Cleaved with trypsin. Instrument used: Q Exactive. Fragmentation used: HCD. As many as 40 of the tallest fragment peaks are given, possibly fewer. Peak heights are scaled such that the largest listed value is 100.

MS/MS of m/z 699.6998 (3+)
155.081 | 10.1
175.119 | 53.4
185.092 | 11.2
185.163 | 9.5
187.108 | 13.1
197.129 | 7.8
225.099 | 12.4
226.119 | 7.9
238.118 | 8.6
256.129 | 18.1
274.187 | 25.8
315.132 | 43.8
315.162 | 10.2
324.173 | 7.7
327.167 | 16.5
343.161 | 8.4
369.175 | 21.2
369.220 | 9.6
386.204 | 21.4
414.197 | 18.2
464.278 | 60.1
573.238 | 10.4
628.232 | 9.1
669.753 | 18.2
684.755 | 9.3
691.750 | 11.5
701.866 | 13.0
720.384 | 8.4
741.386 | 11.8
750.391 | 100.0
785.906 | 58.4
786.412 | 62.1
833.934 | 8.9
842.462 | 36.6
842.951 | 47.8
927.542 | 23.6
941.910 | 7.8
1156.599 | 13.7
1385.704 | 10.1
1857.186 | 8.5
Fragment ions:
m/z 175.119: y(1) +R
m/z 927.542: y(8)
m/z 464.278: y(8) 2+
m/z 701.866: y(13) 2+
m/z 750.391: y(14) 2+ +P
m/z 785.906: y(15) 2+ +A
m/z 842.462: y(16) 2+ +I
m/z 315.132: b(4)
m/z 414.197: b(5) +V
m/z 1156.599: y(10)-NH3
m/z 1385.704: y(13)-NH3
m/z 741.386: y(14)-H2O 2+
m/z 833.934: y(16)-NH3 2+
m/z 386.204: a(5)
m/z 185.092: internal PS
m/z 238.118: internal APS-H2O
m/z 256.129: internal APS
m/z 327.167: internal APSA
m/z 343.161: internal GADV
m/z 573.238: internal PSAAMD
m/z 786.412: y(15) 2+ isotope
Match: AGADVIAPSAAMDGQVQAIRR (prob. 90%)
Molecular formula: C87H149N29O29S; Precursor mass error: -1.0 ppm; Explained intensity: 70%; Observed mass: 2096.078 Da; Order not shown by the fragments: A1-D4, S9-D13, G14-R20